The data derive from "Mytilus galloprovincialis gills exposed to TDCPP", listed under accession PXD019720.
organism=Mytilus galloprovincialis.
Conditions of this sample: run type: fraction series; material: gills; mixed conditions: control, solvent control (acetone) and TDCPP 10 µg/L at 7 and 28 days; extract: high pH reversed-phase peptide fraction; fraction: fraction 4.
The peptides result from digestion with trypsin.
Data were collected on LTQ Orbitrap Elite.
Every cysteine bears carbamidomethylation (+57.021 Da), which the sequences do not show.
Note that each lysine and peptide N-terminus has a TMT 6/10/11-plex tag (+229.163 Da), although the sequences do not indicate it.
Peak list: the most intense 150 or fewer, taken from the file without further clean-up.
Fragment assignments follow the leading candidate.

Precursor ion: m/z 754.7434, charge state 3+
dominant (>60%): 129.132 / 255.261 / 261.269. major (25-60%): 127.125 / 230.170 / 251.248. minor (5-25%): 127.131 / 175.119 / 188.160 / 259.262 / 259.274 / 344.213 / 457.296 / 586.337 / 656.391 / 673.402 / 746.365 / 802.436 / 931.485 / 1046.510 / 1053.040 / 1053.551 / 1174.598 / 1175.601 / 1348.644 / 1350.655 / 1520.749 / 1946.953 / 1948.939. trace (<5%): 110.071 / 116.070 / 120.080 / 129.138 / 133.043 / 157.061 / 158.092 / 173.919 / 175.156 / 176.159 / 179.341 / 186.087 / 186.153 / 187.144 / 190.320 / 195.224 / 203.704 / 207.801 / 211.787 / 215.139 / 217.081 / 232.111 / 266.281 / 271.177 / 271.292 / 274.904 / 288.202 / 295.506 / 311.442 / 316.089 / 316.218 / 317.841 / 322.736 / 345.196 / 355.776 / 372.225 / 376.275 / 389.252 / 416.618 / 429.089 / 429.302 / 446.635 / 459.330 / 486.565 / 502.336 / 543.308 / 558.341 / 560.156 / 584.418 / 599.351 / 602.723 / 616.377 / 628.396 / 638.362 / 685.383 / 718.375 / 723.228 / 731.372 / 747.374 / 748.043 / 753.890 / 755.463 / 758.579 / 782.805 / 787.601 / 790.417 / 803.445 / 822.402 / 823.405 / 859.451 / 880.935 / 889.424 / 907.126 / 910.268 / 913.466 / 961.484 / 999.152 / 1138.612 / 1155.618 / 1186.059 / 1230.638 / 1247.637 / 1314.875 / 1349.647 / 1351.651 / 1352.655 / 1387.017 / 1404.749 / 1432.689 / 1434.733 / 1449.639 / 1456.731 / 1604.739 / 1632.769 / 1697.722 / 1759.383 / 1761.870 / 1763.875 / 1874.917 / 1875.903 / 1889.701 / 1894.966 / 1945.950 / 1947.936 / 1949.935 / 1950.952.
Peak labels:
reporter ion	127.13
reporter ion	127.13
reporter ion	129.13
reporter ion	129.14
imm. C(cam)	133.04
y1-17	158.09
y1	175.12
intact tag	230.17
y2-17	271.18
y2	288.20
a1	316.22
b1	344.21
y3-17	372.23
y3	389.25
a2	429.30
b2	457.30
y4	502.34
a3	558.34
b3	586.34
y5-17	599.35
y5	616.38
y6	673.40
a4	718.38
KDEE internal	731.37
b4	746.37
b4 isotope	747.37
y7	802.44
y7 isotope	803.45
b5	859.45
b11^2	880.94
y8-18	913.47
y8	931.49
y9	1046.51
Shortlist:
- NIECLKDEEGNLTIR (high, 99%)
Modified residues: only the fixed ones
Monoisotopic mass: 2261.2091 Da
Share of listed intensity explained: 38%
Backbone bonds with an ion: 14 of 14
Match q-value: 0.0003
Neutral mass: 2261.208 Da